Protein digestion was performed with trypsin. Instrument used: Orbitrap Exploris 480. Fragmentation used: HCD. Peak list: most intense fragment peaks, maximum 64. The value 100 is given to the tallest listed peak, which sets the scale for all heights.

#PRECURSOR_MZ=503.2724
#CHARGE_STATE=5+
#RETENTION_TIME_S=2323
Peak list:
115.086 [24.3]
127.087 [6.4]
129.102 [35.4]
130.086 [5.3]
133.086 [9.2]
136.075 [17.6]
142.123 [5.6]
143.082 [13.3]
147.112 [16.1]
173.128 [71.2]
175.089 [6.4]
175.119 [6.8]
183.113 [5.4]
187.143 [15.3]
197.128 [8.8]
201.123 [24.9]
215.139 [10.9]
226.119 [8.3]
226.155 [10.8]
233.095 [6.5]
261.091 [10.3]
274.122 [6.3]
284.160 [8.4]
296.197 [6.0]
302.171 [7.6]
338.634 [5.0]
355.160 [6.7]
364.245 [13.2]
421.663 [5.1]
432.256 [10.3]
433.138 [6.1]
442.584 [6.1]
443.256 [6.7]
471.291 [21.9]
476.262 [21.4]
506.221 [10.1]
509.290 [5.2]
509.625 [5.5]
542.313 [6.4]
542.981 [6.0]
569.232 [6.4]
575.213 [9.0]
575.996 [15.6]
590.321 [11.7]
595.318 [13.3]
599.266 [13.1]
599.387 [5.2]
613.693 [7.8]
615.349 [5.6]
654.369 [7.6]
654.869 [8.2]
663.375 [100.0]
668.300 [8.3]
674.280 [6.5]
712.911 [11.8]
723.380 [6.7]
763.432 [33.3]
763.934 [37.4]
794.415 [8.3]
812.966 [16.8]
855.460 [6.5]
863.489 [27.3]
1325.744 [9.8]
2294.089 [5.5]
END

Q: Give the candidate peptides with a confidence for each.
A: AAMEN(deam)GVLTVTVPKEEDKKPQVK (95%)

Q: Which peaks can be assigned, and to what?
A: 663.38 [y11(2+)] | 173.13 [int(TV-CO)] | 763.93 [y13(2+) isotope] | 129.10 [y1-H2O] | 763.43 [y13(2+)] | 863.49 [y15(2+)] | 201.12 [int(TV)] | 115.09 [a2] | 471.29 [y4] | 812.97 [y14(2+)] | 147.11 [y1] | 576.00 [y15(3+)] | 187.14 [int(LT-CO)] | 143.08 [b2] | 364.25 [y6(2+)] | 599.27 [int(PKEED)] | 712.91 [y12(2+)] | 215.14 [int(LT)] | 226.16 [int(PK)] | 261.09 [int(ME)] | 1325.74 [y11] | 575.21 [b6] | 197.13 [int(VP)] | 284.16 [int(TVT-H2O)] | 226.12 [int(PQ)] | 654.87 [y11-H2O(2+) isotope] | 613.69 [y16(3+)] | 302.17 [int(TVT)] | 654.37 [y11-H2O(2+)] | 674.28 [b7] | 233.10 [int(ME-CO)] | 542.31 [y14(3+)] | 274.12 [b3] | 433.14 [int(MEN(deam)G)] | 442.58 [y11(3+)] | 509.63 [y13(3+) isotope] | 183.11 [int(TV-H2O)] | 130.09 [y1-NH3] | 509.29 [y13(3+)] | 599.39 [y5]